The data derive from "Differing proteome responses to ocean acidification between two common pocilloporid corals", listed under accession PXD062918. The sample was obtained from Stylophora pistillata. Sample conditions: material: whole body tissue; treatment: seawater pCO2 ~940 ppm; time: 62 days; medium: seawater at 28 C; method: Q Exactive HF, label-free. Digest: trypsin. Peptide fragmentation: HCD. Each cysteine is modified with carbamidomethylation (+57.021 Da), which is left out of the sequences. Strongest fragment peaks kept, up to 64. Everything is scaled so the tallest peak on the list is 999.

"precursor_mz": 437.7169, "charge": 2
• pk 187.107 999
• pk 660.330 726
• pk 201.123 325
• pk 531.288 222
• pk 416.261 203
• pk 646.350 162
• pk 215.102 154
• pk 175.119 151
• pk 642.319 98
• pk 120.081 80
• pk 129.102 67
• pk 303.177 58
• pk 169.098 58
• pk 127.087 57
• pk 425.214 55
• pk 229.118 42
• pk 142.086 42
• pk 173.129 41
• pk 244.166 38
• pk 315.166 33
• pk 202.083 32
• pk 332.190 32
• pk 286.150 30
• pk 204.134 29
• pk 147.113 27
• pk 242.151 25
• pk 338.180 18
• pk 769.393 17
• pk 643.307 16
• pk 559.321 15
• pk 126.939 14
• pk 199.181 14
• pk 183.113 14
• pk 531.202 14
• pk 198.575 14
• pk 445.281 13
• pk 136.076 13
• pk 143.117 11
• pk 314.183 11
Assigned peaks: 175.119 y1 +R, 303.177 y2 +Q, 416.261 y3 +L, 531.288 y4 +D, 660.330 y5 +E, 215.102 b2 +DV, 286.150 y2-NH3, 642.319 y5-H2O, 643.307 y5-NH3, 187.107 a2, 201.123 internal-VE-CO, 229.118 internal-VE, 242.151 internal-LQ
Possible peptides:
1. DVEDLQR	0.99
Formula: C35H59N11O15
Monoisotopic mass: 873.4192 Da
Precursor mass error: +0.0 ppm
Bonds covered: 5 of 6
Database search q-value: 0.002
Protein match: Uncharacterized protein (AWC38_SpisGene1471, A0A2B4SYK6)
Protein positions: 1795-1801
Precursor neutral mass: 873.419 Da
Order not shown by the fragments: D1-V2